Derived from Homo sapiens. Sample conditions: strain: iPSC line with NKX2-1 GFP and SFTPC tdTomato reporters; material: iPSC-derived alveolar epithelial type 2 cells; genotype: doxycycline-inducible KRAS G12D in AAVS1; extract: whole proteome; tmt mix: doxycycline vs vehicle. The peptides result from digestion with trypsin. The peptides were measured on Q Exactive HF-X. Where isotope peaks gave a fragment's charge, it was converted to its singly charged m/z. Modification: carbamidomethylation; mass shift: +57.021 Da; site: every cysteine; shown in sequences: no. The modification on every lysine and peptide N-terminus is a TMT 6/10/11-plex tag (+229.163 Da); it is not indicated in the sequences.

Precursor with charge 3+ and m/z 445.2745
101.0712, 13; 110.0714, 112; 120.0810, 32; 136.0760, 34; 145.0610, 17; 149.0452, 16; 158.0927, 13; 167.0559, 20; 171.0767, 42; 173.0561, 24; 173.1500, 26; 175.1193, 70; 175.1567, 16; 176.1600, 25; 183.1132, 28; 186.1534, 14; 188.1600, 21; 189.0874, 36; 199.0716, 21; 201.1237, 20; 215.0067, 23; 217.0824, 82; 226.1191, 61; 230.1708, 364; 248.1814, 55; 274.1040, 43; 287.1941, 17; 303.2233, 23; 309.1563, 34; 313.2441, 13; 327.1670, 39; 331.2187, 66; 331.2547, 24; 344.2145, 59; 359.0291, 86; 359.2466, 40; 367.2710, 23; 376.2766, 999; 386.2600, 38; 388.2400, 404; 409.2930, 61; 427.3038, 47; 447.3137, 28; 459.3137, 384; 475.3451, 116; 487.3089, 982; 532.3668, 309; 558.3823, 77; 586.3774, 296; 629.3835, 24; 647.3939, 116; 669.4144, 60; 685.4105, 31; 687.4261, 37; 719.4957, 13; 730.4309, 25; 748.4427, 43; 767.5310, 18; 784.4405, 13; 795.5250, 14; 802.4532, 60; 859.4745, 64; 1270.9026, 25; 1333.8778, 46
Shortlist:
1. TGVVTDGVK | very high
Formula: C53[13C]8H106N12[15N]2O18; Theoretical neutral mass: 1332.8019 Da; Bonds covered: 8 of 8; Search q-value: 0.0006; Protein: Electron transfer flavoprotein subunit beta (ETFB, P38117); Protein positions: 27-35
Fragment matches: 145.0610 is internal DG-CO, 173.0561 is internal DG, 183.1132 is internal VT-H2O, 189.0874 is internal TD-CO, 199.0716 is internal TD-H2O, 201.1237 is internal VT, 217.0824 is internal TD, 230.1708 is cleaved tag, 274.1040 is internal TDG, 303.2233 is a(1), 331.2187 is b(1), 359.2466 is y(1)-NH3, 376.2766 is y(1), 388.2400 is b(2), 459.3137 is a(3), 475.3451 is y(2), 487.3089 is b(3), 532.3668 is y(3), 558.3823 is a(4), 586.3774 is b(4), 629.3835 is y(4)-H2O, 647.3939 is y(4), 669.4144 is b(5)-H2O, 687.4261 is b(5), 730.4309 is y(5)-H2O, 748.4427 is y(5), 784.4405 is b(6)-H2O, 802.4532 is b(6), 859.4745 is b(7)